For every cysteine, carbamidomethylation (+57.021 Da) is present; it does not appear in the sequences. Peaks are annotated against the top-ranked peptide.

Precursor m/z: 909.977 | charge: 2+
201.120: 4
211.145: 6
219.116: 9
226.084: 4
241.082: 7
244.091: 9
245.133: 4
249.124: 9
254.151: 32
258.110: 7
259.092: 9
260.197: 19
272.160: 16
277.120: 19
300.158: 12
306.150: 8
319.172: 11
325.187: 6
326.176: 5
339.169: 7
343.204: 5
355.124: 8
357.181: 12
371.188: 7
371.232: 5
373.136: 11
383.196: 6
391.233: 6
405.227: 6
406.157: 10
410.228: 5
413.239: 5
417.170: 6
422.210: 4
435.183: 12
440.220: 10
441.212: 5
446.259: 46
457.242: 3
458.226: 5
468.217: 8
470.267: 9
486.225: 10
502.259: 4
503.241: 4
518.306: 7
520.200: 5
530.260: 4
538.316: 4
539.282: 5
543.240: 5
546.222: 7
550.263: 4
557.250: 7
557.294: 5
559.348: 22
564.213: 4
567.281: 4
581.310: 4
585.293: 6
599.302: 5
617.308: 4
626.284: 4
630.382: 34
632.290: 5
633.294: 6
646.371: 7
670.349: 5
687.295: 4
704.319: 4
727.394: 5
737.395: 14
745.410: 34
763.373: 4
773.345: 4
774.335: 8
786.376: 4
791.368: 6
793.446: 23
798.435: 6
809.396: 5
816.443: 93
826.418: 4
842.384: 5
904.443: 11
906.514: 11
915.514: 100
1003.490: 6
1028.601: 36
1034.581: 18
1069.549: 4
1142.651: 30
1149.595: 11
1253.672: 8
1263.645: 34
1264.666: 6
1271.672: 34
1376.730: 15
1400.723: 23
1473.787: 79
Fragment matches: 260.197 (y2), 446.259 (y4), 559.348 (y5), 630.382 (y6), 745.410 (y7), 816.443 (y8), 915.514 (y9), 1028.601 (y10), 1142.651 (y11), 1271.672 (y12), 1400.723 (y13), 201.120 (b2), 272.160 (b3), 791.368 (b7), 904.443 (b8), 1003.490 (b9), 371.232 (y3-H2O), 727.394 (y7-H2O), 798.435 (y8-H2O), 1253.672 (y12-H2O), 254.151 (b3-H2O), 530.260 (b5-H2O), 773.345 (b7-H2O), 774.335 (b7-NH3), 226.084 (int(EN-H2O)), 241.082 (int(EE-H2O)), 244.091 (int(EN)), 249.124 (int(FE-CO)), 258.110 (int(ADA)), 259.092 (int(EE)), 277.120 (int(FE)), 300.158 (int(DAI)), 355.124 (int(EEN-H2O)), 373.136 (int(EEN)), 406.157 (int(FEE)), 413.239 (int(IGEL)), 520.200 (int(FEEN))
Possible identities:
1. LSAFEENLVADAIGELK - 0.99
Modified residues: none; Chemical formula: C81H131N19O28; Calculated mass: 1817.9411 Da; Explained intensity: 57%; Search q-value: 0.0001; Precursor neutral mass: 1817.939 Da
Apparently also in the isolation window: AAGFPLNDQLFQLMVR/2 at m/z 910.48, with 405.227 (y3), 646.371 (y5), 786.376 (b8), 1034.581 (y8), 1263.645 (y10), 1376.730 (y11), 1473.787 (y12)

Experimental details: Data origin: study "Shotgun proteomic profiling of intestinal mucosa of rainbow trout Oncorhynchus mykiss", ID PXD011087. The biological material was derived from Oncorhynchus mykiss. Experimental condition: material: posterior intestinal mucosa; treatment: mock exposure (sterile tryptic soya broth); time: 3 days post exposure; extract: FASP tryptic digest. Peptides were produced with trypsin as the protease. The mass spectrometer was TripleTOF 5600.